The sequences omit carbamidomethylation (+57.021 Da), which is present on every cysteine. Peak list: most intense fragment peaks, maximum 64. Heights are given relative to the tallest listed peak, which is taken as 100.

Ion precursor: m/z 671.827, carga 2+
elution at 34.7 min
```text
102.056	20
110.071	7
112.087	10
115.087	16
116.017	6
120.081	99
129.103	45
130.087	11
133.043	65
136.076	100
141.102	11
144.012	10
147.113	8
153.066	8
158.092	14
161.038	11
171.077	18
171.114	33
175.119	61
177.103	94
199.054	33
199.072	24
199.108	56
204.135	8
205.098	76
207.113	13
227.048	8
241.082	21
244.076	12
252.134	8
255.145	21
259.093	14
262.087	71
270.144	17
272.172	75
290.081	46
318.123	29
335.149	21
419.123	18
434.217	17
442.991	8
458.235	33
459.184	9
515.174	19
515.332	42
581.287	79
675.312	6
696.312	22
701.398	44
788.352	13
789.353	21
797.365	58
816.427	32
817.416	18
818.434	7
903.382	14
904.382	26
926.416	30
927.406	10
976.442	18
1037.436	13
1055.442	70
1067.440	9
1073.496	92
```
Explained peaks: 175.119 is y1, 515.332 is y4, 701.398 is y6, 816.427 is y7, 976.442 is y8, 1073.496 is y9, 199.108 is b2, 270.144 is b3, 158.092 is y1-NH3, 252.134 is b3-H2O, 171.114 is a2, 112.087 is imm. R-NH3, 133.043 is imm. C(cam)
Proposed sequence: TPAPCN[Deamidated]ADLVQR
Posterior probability: 99%
Competing matches: none
Modifications: deamidation on N6; Bonds covered: 7 of 11; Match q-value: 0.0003; Observed mass: 1341.639 Da; Order not shown by the fragments: T1-P2, A7-D8, L9-Q11

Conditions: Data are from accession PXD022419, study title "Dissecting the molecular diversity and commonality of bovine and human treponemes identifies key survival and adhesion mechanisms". Digestion of the proteins employed trypsin. Instrument for these spectra: Q Exactive.